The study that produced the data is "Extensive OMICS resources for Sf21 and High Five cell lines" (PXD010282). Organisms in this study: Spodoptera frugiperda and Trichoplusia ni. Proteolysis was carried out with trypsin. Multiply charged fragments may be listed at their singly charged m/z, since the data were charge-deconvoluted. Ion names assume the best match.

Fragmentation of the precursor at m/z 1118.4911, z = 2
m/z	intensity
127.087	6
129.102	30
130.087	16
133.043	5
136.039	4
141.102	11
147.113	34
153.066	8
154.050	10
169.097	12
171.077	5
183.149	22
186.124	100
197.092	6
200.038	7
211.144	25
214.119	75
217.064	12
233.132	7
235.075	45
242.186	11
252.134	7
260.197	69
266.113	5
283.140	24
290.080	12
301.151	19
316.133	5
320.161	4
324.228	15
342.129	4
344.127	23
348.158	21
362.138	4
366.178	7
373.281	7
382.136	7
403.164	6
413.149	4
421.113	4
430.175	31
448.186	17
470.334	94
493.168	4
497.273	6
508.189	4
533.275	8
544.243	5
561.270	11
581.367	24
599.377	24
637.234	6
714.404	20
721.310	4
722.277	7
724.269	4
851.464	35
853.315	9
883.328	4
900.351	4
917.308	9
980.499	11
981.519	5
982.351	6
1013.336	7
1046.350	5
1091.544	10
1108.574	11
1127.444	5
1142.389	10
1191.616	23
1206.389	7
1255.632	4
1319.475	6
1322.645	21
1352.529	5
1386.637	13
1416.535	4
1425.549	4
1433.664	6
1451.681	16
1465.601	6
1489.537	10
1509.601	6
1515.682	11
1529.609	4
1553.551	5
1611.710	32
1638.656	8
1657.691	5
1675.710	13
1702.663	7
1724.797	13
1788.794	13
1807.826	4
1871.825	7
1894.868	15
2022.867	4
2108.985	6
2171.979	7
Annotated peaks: y1 +K (147.113), y2 +L (260.197), y3 +I (373.281), y4 +P (470.334), y5 +E (599.377), y6 +D (714.404), y7 +H (851.464), y8 +E (980.499), y9 +Q (1108.574), y11 +MM(+15.99) (1386.637), y12 +E (1515.682), y13 +C(+57.02) (1675.710), y14 +L (1788.794), y16 +SM(+15.99) (2022.867), b2 +NV (214.119), b3 +S (301.151), b4 +M(+15.99) (448.186), b5 +L (561.270), y1-H2O (129.102), y1-NH3 (130.087), y2-H2O (242.186), y5-H2O (581.367), y9-NH3 (1091.544), y11-CH4SO (1322.645), y12-CH4SO (1451.681), y13-CH4SO (1611.710), y13-H2O (1657.691), y14-CH4SO (1724.797), y15-CH4SO (1871.825), b2-NH3 (197.092), b3-H2O (283.140), b4-H2O (430.175), b5-CH4SO (497.273), b5-NH3 (544.243), b14-CH4SO (1702.663), a2 (186.124), a5 (533.275), int(PI-CO) (183.149), int(PI) (211.144), int(SM(+15.99)-H2O) (217.064), int(SM(+15.99)) (235.075), int(C(+57.02)E) (290.080), int(PIL) (324.228), int(DEP) (342.129), int(SM(+15.99)L) (348.158), int(EHD) (382.136), int(LC(+57.02)E) (403.164), int(SM(+15.99)LC(+57.02)) (508.189), imm C(cam) (133.043)
Match: NVSM(+15.99)LC(+57.02)EMM(+15.99)QEHDEPILK
Estimated confidence: possible, 60%
Could also be: NVSM(+15.99)LC(+57.02)EM(+15.99)MQEHDEPILK [possible, 40%]
The site of the modification is ambiguous.
Precursor neutral mass: 2234.968 Da